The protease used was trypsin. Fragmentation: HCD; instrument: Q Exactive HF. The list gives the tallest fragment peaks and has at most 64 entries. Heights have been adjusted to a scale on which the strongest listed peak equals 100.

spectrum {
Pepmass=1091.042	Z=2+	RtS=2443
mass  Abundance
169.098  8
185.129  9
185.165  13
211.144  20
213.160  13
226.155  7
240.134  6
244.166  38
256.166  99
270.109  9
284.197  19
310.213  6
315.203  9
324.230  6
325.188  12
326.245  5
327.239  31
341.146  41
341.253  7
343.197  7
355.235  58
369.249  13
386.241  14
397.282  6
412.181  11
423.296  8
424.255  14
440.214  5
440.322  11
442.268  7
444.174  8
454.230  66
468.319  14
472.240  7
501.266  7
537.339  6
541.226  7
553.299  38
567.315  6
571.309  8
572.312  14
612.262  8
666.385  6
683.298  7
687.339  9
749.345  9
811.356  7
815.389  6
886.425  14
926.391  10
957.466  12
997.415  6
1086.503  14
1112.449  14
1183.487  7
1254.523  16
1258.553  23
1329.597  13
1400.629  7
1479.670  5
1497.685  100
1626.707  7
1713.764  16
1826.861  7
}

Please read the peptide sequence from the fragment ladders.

Precursor at m/z 1091.042 and 2+, hence neutral mass 2180.069 Da.

Take water plus a proton (19.018) as the start and read the y series from the C-terminus:
y2 244.166: +225.148 = a gap consistent with K + P
y3 315.203: +71.037 = A
y4 386.241: +71.038 = A
y5 501.266: +115.025 = D
y6 572.312: +71.046 = A
y7 687.339: +115.027 = D
y8 815.389: +128.050 = Q
y9 886.425: +71.036 = A
y10 957.466: +71.041 = A
y11 1086.503: +129.037 = E
y13 1258.553: +172.050 = a gap consistent with D + G
y14 1329.597: +71.044 = A
y15 1400.629: +71.032 = A
y16 1497.685: +97.056 = P
y18 1713.764: +216.079 = a gap consistent with D + T, or E + S
y19 1826.861: +113.097 = L/I
End of the y ladder to MH+: 354.22 = unidentified residues

For the b series, read from the N-terminus and start from a proton (1.007):
b? 256.166: +255.159 = a gap consistent with R + V
b? 355.235: +99.069 = V
b? 468.319: +113.084 = L/I

Result: [255.159]VL[216.079]PAA[172.050]EAAQDADAA[225.148], incomplete where a mass is shown. L stands for leucine or isoleucine, which have the same mass.

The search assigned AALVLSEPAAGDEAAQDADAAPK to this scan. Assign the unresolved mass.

255.159 Da is AAL, whose residues add up to 255.158.
216.079 Da is SE, whose residues add up to 216.075.
172.050 Da is GD, whose residues add up to 172.048.
225.148 Da is PK, whose residues add up to 225.148.
Peptide mass: 2180.060 Da (calculated).

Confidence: 99%
Fragment annotation:
169.098 → PA internal
185.129 → AL internal
185.165 → LV-CO internal
213.160 → LV internal
226.155 → y_2-H2O
240.134 → PAA internal
244.166 → y_2
256.166 → b_3
284.197 → ALV internal
315.203 → y_3
326.245 → LVL internal
327.239 → a_4
355.235 → b_4
386.241 → y_4
397.282 → ALVL internal
412.181 → PAAGD internal
440.322 → a_5
468.319 → b_5
501.266 → y_5
537.339 → b_6-H2O
541.226 → PAAGDE internal
572.312 → y_6
666.385 → b_7-H2O
687.339 → y_7
749.345 → y_16++
815.389 → y_8
886.425 → y_9
957.466 → y_10
1086.503 → y_11
1258.553 → y_13
1329.597 → y_14
1400.629 → y_15
1479.670 → y_16-H2O
1497.685 → y_16
1626.707 → y_17
1713.764 → y_18
1826.861 → y_19